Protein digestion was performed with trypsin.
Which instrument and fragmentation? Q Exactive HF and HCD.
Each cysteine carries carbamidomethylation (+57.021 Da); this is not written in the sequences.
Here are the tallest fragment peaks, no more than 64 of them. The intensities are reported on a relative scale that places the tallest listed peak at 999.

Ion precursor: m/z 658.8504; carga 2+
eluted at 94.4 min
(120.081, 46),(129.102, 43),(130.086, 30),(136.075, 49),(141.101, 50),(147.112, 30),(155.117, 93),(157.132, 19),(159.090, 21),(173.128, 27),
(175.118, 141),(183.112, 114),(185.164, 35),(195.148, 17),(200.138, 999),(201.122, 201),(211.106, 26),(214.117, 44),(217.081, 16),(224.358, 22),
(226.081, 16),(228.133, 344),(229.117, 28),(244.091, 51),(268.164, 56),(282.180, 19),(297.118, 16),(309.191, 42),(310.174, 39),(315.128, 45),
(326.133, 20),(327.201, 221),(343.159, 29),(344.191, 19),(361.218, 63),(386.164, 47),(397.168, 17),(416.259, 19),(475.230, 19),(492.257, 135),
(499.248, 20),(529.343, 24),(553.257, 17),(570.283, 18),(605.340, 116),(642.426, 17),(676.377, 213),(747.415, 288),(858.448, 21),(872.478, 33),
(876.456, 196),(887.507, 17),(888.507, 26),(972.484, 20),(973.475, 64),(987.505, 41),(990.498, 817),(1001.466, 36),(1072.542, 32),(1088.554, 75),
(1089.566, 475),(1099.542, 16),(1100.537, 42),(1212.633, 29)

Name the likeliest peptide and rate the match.
NLVNEAAIMSVR
Confidence: very strong
Next best: none close

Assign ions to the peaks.
y1 175.118; y3 361.218; y4 492.257; y5 605.340; y6 676.377; y7 747.415; y8 876.456; y9 990.498; y10 1089.566; b2 228.133; b3 327.201; b5 570.283; y3-NH3 344.191; y4-NH3 475.230; y8-H2O 858.448; y9-H2O 972.484; y9-NH3 973.475; y10-NH3 1072.542; b2-NH3 211.106; b3-H2O 309.191; b3-NH3 310.174; b5-NH3 553.257; a2 200.138; VN internal 214.117; NE-H2O internal 226.081; NE internal 244.091; NEA-H2O internal 297.118; NEA internal 315.128; VNE internal 343.159; NEAA internal 386.164

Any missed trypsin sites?
No site was missed.

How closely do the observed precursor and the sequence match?
The calculated m/z comes out at 658.8532, for an error of -4.2 ppm.

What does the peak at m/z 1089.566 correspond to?
The signal at m/z 1089.566 corresponds to y10, namely the last 10 residues (VNEAAIMSVR), charge 1+.

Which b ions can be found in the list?
b2, b3 and b5.